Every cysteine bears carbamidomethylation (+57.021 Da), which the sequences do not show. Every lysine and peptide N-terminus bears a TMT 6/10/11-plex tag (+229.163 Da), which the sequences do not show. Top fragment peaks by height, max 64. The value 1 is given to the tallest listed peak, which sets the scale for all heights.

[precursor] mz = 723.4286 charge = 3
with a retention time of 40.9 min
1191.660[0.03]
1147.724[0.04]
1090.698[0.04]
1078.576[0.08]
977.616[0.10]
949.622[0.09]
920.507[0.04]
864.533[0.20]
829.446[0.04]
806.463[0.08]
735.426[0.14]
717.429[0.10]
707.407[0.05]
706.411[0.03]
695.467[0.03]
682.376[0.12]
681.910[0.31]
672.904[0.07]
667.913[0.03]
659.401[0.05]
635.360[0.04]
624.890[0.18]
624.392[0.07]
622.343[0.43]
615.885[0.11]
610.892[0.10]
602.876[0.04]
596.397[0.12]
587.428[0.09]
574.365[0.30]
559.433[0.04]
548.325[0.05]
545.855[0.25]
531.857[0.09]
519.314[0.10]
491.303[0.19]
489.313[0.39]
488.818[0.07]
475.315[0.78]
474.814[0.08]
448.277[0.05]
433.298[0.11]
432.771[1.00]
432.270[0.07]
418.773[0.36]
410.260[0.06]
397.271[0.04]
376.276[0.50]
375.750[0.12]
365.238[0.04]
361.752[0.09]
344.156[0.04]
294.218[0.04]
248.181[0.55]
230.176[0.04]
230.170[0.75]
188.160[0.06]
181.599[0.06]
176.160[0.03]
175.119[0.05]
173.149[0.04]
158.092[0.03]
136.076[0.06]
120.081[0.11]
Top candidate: KYNILGTNAIMDK [0.99]
PTMs: only the fixed ones
From protein: Heterogeneous nuclear ribonucleoprotein U-like 1 (Hnrnpul1, D4A962)
Neutral mass: 2167.264 Da
Order taken from the database: none
Fragment assignments: [(136.076, "immonium Y"), (230.170, "tag ion"), (294.218, "b1^2+"), (344.156, "internal GTNA"), (375.750, "b2^2+"), (376.276, "y1"), (432.771, "b3^2+"), (489.313, "b4^2+"), (491.303, "y2"), (545.855, "b5^2+"), (559.433, "a1"), (574.365, "b6^2+"), (587.428, "b1"), (615.885, "b7-H2O^2+"), (622.343, "y3"), (624.890, "b7^2+"), (672.904, "b8-H2O^2+"), (681.910, "b8^2+"), (717.429, "b9^2+"), (735.426, "y4"), (806.463, "y5"), (864.533, "b3"), (920.507, "y6"), (949.622, "a4"), (977.616, "b4"), (1078.576, "y8"), (1090.698, "b5"), (1147.724, "b6"), (1191.660, "y9")]

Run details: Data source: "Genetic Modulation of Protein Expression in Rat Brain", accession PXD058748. The biological source of the sample is Rattus norvegicus. Sample conditions: material: whole brain. Peptides were produced with trypsin as the protease. Note that the data were acquired on Orbitrap Fusion with HCD fragmentation.